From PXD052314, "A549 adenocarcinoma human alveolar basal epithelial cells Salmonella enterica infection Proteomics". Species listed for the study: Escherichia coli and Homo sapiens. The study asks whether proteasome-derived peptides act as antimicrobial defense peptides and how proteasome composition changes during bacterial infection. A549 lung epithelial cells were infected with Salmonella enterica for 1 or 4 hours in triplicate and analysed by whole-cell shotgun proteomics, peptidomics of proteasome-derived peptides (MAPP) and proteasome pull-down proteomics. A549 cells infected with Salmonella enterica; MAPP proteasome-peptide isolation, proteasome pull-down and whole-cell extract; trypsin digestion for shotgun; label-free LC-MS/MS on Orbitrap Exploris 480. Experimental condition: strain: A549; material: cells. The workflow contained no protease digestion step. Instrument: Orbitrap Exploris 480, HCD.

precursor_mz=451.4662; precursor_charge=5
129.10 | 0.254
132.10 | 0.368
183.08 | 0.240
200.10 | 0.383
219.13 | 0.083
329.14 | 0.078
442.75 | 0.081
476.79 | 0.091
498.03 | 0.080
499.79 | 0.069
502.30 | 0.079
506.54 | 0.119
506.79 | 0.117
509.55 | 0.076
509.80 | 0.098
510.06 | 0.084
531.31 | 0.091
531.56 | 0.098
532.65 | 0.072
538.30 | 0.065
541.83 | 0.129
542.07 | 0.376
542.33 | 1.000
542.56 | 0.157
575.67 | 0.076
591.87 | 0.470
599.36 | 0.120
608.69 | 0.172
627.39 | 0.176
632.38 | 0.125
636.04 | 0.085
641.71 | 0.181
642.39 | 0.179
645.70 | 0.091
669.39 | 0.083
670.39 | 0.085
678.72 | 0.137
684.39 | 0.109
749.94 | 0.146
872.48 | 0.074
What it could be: {"AQEAVKKGSTAVGVRGRDIVVL": "90%"}
Elemental formula: C97H173N31O30
Theoretical neutral mass: 2252.2965 Da
Precursor mass error: -0.8 ppm
Intensity explained: 47%
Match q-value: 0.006
Order taken from the database: A1-Q2, A4-K7, G8-T10, G13-V21
Peak annotations:
- y(10)++, 542.33
- y(11)++, 591.87
- b(2), 200.10
- y(1), 132.10
- b(2)-NH3, 183.08
- y(19)+++, 642.39
- y(12)++, 627.39
- y(15)++, 749.94
- y(13)-NH3++, 669.39
- b(3), 329.14